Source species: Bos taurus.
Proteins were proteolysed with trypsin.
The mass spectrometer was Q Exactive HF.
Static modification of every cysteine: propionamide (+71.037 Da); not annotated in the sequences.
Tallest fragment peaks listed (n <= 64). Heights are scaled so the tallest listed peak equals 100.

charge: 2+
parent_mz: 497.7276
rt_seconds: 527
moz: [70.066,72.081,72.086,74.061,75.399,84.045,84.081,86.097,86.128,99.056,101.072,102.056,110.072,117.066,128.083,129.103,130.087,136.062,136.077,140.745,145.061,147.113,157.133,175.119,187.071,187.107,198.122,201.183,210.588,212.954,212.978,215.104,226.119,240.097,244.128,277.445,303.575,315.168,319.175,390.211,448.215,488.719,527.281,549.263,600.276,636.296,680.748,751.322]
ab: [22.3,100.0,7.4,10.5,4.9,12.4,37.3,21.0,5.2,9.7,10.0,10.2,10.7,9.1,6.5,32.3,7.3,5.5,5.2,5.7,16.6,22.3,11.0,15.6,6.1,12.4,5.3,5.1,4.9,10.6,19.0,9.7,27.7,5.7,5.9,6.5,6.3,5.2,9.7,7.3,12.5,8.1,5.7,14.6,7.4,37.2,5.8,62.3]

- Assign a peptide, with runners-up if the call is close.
  GSVDSTESGR
Estimated confidence: 99%

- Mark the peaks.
  72.081 imm(V), 74.061 imm(T), 84.045 imm(E-H2O), 102.056 imm(E), 117.066 a_2, 145.061 b_2, 175.119 y_1, 187.107 int(SV), 215.104 int(VD), 226.119 b_3-H2O, 244.128 b_3, 319.175 y_3, 448.215 y_4, 488.719 precursor-H2O^2, 549.263 y_5, 636.296 y_6, 751.322 y_7

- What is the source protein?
  Hepatocyte growth factor-like protein (MST1, Q24K22), residues 201 to 210.

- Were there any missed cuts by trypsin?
  No missed cleavages.

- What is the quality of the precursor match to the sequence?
  A theoretical m/z of 497.7254 puts the error at +4.3 ppm.